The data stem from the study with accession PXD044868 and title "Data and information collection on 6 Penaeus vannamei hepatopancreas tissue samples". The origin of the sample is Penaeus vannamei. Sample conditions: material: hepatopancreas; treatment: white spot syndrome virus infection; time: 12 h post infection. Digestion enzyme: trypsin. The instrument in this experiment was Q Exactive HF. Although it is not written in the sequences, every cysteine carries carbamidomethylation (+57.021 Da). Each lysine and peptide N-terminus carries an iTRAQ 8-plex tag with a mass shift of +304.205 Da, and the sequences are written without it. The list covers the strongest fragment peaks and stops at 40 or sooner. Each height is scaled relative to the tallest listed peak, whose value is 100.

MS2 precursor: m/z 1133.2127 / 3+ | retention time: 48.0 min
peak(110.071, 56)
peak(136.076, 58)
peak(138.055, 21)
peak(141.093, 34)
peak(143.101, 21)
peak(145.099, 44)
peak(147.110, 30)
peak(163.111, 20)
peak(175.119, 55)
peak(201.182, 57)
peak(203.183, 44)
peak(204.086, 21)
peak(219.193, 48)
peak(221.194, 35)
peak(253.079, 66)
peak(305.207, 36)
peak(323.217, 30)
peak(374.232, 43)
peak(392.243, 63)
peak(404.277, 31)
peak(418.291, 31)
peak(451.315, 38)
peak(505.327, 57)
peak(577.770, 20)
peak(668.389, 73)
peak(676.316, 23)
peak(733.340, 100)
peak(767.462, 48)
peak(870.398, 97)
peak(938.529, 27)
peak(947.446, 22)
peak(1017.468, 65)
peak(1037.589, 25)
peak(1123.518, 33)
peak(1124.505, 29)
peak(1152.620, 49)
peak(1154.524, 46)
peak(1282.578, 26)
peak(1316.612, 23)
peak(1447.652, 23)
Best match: SIYVGNVDYGATAEELEQHFHGCGAVNR - 99%
Mods: only the fixed ones
Calculated monoisotopic mass: 3396.6100 Da
Error: +1.8 ppm
Intensity explained: 55%
Backbone bonds with an ion: 14 of 27
Protein match: RRM domain-containing protein (C7M84_023925, A0A3R7MIW3)
Location: 100-127
Taxon: Penaeus vannamei
Measured neutral mass: 3396.616 Da
Ion assignments:
m/z 733.34: y7
m/z 870.40: y8
m/z 668.39: b3
m/z 1017.47: y9
m/z 392.24: b1
m/z 136.08: imm Y
m/z 505.33: b2
m/z 110.07: imm H
m/z 175.12: y1
m/z 1152.62: b8
m/z 767.46: b4
m/z 1154.52: y10
m/z 1123.52: y20++
m/z 938.53: b6
m/z 1282.58: y11
m/z 1037.59: b7
m/z 676.32: y6
m/z 577.77: y10++